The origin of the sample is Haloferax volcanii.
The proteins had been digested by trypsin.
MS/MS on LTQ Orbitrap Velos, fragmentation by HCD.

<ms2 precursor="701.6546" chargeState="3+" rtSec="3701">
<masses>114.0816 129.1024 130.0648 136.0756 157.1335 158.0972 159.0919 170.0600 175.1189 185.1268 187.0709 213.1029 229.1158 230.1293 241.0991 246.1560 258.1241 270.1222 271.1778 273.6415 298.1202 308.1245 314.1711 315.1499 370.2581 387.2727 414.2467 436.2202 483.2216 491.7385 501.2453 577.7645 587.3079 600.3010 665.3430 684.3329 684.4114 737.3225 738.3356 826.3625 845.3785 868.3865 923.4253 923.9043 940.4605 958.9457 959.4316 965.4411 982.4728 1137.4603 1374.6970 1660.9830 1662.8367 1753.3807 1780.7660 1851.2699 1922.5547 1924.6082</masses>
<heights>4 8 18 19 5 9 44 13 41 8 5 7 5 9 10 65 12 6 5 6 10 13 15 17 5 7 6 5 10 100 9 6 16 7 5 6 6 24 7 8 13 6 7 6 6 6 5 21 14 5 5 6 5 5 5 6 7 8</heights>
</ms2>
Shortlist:
#1 WAGVSGYVEGDPADAERD(-h2o)AR: unlikely
#2 WAGVSGYVEGDPAD(-h2o)AERDAR: unlikely
#3 WAGVSGYVEGDPADAE(-h2o)RDAR: unlikely
The doubt is over which residue is modified.
Neutral mass: 2101.942 Da
Fragment matches, assuming the first:
136.0756	immonium Y
159.0919	immonium W
175.1189	y1
187.0709	int EG
230.1293	a2
246.1560	y2
258.1241	b2
308.1245	int SGY
315.1499	b3
483.2216	y9-NH3++
491.7385	y9++
501.2453	b5
577.7645	y11++
845.3785	y16++
868.3865	y8-NH3
923.4253	y18++
958.9457	y19++
965.4411	y9-NH3
982.4728	y9